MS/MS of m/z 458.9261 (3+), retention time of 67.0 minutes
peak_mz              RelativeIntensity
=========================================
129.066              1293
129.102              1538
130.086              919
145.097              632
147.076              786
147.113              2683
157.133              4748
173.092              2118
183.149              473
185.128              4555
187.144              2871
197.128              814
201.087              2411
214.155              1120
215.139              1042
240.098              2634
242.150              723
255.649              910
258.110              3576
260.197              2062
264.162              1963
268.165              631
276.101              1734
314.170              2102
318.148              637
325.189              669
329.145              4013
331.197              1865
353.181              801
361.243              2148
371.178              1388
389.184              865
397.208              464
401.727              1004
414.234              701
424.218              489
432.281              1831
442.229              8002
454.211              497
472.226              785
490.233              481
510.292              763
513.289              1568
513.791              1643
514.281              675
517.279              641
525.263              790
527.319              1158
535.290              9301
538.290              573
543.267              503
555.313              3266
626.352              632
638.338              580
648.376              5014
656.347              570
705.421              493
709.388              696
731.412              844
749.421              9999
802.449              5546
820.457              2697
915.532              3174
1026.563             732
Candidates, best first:
1. LAEQIATLCATLK	very high
Modifications: none
Chemical formula: C60H107N15O19S
Mass error: -1.7 ppm
Bond coverage: 11 of 12
Order not fixed by the main ion series: L1-A2
Fragment annotation: y1-H2O 129.102 | y1-NH3 130.086 | internal-AT-CO 145.097 | y1 147.113 | a2 157.133 | internal-AT 173.092 | b2 185.128 | internal-TL-CO 187.144 | internal-TL-H2O 197.128 | internal-AE 201.087 | internal-QI-CO 214.155 | internal-TL 215.139 | internal-EQ-H2O 240.098 | internal-QI 242.150 | internal-EQ 258.110 | y2 260.197 | internal-CAT 276.101 | b3 314.170 | internal-TLC 318.148 | internal-AEQ 329.145 | y3 361.243 | internal-ATLC 389.184 | y8-H2O^2 401.727 | a4 414.234 | b4-H2O 424.218 | y4 432.281 | b4 442.229 | y5-H2O 517.279 | a5 527.319 | y5 535.290 | b5-NH3 538.290 | b5 555.313 | b6 626.352 | y6 648.376 | b7-H2O 709.388 | y7-H2O 731.412 | y7 749.421 | y8-H2O 802.449 | y8 820.457 | y9-H2O 915.532

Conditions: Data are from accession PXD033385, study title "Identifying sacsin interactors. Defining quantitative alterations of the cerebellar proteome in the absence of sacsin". Organisms in this study: Homo sapiens and Mus musculus. Sample details: strain: C57BL/6; material: cerebellum; genotype: wild type; extract: whole tissue lysate (8 M urea); method: Orbitrap Exploris 480. Cleavage enzyme: trypsin. These are HCD spectra.